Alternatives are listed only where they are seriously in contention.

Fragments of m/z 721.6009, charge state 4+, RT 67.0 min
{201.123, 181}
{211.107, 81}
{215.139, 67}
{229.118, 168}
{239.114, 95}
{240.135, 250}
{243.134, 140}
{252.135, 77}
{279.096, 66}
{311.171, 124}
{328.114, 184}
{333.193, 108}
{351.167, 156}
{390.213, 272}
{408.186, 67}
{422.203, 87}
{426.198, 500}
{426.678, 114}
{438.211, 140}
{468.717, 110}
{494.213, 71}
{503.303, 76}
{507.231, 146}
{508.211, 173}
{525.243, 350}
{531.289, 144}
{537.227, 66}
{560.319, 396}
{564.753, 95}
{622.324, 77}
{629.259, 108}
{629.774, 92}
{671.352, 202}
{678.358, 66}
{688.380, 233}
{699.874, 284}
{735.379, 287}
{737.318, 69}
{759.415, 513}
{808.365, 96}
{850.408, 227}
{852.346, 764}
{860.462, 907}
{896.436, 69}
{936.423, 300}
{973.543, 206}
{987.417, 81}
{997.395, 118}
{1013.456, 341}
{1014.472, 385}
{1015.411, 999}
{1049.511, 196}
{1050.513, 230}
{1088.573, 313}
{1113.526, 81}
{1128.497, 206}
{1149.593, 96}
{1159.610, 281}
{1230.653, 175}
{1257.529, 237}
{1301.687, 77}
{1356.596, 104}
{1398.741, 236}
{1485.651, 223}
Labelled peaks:
333.193	y2 +WK
390.213	y3 +G
503.303	y4 +L
560.319	y5 +G
688.380	y6 +Q
759.415	y7 +A
860.462	y8 +T
973.543	y9 +I
1088.573	y10 +D
1159.610	y11 +A
1230.653	y12 +A
1301.687	y13 +A
1398.741	y14 +P
699.874	y14²⁺
239.114	b2 +TH
438.211	b5 +GAA
525.243	b6 +S
737.318	b8 +PD
852.346	b9 +D
426.678	b9²⁺
1015.411	b10 +Y
508.211	b10²⁺
1128.497	b11 +I
564.753	b11²⁺
1257.529	b12 +E
1356.596	b13 +V
1485.651	b14 +E
671.352	y6-NH3
507.231	b6-H2O
997.395	b10-H2O
987.417	a10
201.123	int(EV-CO)
211.107	int(EV-H2O)
215.139	int(IT)
229.118	int(EV)
240.135	int(PAA)
243.134	int(IE)
279.096	int(DY)
311.171	int(PAAA)
328.114	int(PDD)
426.198	int(PAAAD)
Suggested sequence: THGAASPDDYIEVEPAAADITAQGLGWK
Est. probability: 99%
Calculated mass: 2882.3723 Da; Explained intensity: 74%; Cleavages seen: 22 of 27; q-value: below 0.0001; Measured neutral mass: 2882.374 Da; Order not fixed by the main ion series: T1-H2, G3-A5, P7-D8, W27-K28
Probable co-eluting peptide: MVHPDDIQLVYDGFGEAVR (3+), giving y5 531.289, y6 678.358, y7 735.379, b7 808.365, y8 850.408, b8 936.423, b9 1049.511

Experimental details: The material is from Maribacter sp. MAR_2009_72. The sample: strain: MAR_2009_72 (DSM 29384); material: cells; medium: HaHa_100V with 0.3 g/L casamino acids; treatment: galactose; dose: 2 g/L; time: harvest at OD600 0.25. Proteolytic enzyme: trypsin. Fragmentation by HCD; spectra measured on Q Exactive HF.